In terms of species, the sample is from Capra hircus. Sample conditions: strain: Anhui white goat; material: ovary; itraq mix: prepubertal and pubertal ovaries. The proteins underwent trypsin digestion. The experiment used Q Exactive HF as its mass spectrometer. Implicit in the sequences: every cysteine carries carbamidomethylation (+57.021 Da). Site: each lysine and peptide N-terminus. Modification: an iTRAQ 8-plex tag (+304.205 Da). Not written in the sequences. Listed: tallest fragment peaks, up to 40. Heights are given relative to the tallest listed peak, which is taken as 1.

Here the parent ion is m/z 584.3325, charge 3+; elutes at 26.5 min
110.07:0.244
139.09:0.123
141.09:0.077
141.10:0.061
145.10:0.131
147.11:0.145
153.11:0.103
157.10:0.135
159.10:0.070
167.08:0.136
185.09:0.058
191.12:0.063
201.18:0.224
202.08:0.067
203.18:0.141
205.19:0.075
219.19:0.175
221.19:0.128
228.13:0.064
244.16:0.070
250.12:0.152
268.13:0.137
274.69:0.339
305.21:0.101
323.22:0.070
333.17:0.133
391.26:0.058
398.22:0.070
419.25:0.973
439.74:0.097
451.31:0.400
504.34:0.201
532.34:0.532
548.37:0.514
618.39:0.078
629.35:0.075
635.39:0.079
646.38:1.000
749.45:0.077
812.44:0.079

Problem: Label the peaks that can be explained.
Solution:
mz,ion
451.31,y1
548.37,y2
274.69,y2^2
635.39,y3
749.45,y4
419.25,b1
532.34,b2
646.38,b3
629.35,b3-NH3
812.44,b5-H2O
391.26,a1
504.34,a2
618.39,a3
157.10,internal-PS-CO
167.08,internal-PS-H2O
185.09,internal-PS
228.13,internal-IN
305.21,cleaved tag

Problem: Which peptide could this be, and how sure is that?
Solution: NINPSTANSPK
Certainty: 99%

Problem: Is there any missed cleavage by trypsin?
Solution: Zero missed sites.

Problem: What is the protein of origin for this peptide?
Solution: Transcriptional coactivator YAP1 (YAP1, A0A452EYJ3), residues 331 to 341.

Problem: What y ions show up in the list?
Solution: y1, y2, y3 and y4.